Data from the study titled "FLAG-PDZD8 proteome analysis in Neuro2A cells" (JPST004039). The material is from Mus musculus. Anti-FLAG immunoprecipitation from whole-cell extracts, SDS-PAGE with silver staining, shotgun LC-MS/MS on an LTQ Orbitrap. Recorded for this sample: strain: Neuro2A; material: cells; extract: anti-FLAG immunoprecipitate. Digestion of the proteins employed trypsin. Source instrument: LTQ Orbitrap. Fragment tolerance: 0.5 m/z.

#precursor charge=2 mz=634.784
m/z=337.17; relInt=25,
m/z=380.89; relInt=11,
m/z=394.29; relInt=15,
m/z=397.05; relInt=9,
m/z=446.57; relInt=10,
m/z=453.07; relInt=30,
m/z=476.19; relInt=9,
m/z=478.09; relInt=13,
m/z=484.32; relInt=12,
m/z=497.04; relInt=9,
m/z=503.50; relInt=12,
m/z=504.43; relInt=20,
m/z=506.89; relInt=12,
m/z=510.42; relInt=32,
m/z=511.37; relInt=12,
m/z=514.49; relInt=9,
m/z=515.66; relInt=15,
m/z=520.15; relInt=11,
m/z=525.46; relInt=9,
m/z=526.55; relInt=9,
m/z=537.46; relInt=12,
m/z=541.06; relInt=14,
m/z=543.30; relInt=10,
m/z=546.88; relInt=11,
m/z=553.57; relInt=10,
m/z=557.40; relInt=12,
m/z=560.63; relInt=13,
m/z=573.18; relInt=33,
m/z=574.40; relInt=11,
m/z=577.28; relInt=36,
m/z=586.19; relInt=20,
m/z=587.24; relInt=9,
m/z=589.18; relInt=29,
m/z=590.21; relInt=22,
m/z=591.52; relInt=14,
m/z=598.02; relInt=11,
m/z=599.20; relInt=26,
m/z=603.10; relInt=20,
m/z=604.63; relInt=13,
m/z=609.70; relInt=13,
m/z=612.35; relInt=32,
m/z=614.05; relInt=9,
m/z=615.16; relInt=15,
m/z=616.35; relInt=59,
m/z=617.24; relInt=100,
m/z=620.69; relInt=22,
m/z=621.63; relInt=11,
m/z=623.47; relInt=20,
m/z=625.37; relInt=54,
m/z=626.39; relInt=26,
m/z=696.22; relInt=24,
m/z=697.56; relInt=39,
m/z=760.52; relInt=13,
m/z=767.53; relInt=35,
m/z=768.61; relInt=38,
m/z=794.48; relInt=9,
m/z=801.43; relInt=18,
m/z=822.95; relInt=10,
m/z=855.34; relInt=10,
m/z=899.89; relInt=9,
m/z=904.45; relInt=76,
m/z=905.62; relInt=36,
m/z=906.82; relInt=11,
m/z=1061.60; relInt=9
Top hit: (+57.02)-C(+57.02)FHAWSTFR
Reliability: 85%
Modified residues: carbamidomethylation on the N-terminus and carbamidomethylation on C1; Monoisotopic mass: 1267.5557 Da; Matched intensity: 26%; Cleavages seen: 4 of 8; From protein: Protein flightless-1 homolog (Flii, Q9JJ28); Position in protein: 1259-1267; Order taken from the database: C1-F2, S6-R9
Interpreted peaks: a2 = 337.17, b3-H2O = 484.32, y4 = 510.42, y4 isotope = 511.37, b4 = 573.18, p-H2O++ = 625.37, y5 = 696.22, y6 = 767.53, y7 = 904.45, y7 isotope = 905.62